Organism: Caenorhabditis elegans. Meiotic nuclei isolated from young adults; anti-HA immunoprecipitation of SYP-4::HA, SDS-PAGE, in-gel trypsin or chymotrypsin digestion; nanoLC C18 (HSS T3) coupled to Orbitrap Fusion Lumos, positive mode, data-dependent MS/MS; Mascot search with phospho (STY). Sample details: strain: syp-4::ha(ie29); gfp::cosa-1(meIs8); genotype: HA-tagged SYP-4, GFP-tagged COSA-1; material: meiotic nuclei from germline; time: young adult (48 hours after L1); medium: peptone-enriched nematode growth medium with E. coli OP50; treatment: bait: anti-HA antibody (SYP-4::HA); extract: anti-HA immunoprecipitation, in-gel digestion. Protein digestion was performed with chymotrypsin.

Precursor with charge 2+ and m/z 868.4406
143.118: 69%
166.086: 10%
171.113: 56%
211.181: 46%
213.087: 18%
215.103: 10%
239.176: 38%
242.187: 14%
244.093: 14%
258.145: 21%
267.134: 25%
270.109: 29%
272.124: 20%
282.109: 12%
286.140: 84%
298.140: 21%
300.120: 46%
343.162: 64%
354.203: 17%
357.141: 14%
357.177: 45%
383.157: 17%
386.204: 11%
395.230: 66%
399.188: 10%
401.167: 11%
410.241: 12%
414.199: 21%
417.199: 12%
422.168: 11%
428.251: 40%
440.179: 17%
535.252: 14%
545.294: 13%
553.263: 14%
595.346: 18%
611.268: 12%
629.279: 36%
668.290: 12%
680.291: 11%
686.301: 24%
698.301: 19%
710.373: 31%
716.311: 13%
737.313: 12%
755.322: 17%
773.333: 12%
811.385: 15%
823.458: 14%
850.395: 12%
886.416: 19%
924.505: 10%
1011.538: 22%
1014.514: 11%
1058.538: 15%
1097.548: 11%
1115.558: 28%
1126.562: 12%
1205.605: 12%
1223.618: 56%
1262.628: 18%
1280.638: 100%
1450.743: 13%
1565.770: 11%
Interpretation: AVDGLGPDSTIDSIKTF, 99%
Mods: none
Chemical formula: C76H122N18O28
Theoretical neutral mass: 1734.8676 Da
Mass error: -0.5 ppm
Explained intensity: 61%
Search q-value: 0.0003
Precursor neutral mass: 1734.867 Da
Residues the ladder does not order: A1-V2, S13-I14
Fragment annotation:
143.12: a2
166.09: y1
171.11: b2
213.09: internal-PD
215.10: internal-VD
242.19: internal-IK
258.15: a3
267.13: y2
270.11: internal-GPD
272.12: internal-VDG
282.11: internal-PDS-H2O
286.14: b3
300.12: internal-PDS
343.16: b4
357.14: internal-GPDS
395.23: y3
401.17: internal-PDST
417.20: internal-DSTI
595.35: y5
629.28: internal-PDSTID
710.37: y6
823.46: y7
924.51: y8
1011.54: y9
1126.56: y10
1205.61: y11-H2O
1223.62: y11
1262.63: y12-H2O
1280.64: y12
1450.74: y14
1565.77: y15